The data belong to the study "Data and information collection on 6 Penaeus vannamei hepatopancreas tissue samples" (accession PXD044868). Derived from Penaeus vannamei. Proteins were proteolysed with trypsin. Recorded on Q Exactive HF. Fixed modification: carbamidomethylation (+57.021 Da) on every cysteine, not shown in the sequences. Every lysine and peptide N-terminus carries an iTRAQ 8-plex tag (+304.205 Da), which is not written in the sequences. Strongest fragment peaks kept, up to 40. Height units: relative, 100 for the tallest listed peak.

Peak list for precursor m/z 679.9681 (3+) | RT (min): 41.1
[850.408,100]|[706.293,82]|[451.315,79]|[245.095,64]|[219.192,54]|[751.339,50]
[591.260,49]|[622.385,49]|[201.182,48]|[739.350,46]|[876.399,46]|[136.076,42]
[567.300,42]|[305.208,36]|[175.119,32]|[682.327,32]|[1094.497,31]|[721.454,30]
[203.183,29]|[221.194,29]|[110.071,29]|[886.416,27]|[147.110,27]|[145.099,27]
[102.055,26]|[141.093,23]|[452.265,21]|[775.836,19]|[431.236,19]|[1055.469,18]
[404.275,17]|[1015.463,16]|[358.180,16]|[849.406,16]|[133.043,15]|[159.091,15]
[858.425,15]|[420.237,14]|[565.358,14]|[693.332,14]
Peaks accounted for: 175.119 [y1]; 431.236 [y4]; 591.260 [y5]; 706.293 [y6]; 876.399 [y8]; 567.300 [b2]; 682.327 [b3]; 739.350 [b4]; 886.416 [b5]; 1015.463 [b6]; 858.425 [a5]; 102.055 [immonium E]; 133.043 [immonium C(cam)]; 305.208 [whole tag]
Match: FDN[Deamidated]GFEM[Oxidation]GLDCANAR
Conf.: 99%
Modified residues: deamidation on N3 and oxidation on M7 | Molecular formula: C78[13C]7H128N23[15N]O30S2 | Precursor mass error: -2.5 ppm | Cleavages seen: 10 of 14 | Species: Penaeus vannamei | Measured neutral mass: 2036.882 Da | Residues whose order the peaks leave open: F1-D2, G8-L9, A12-A14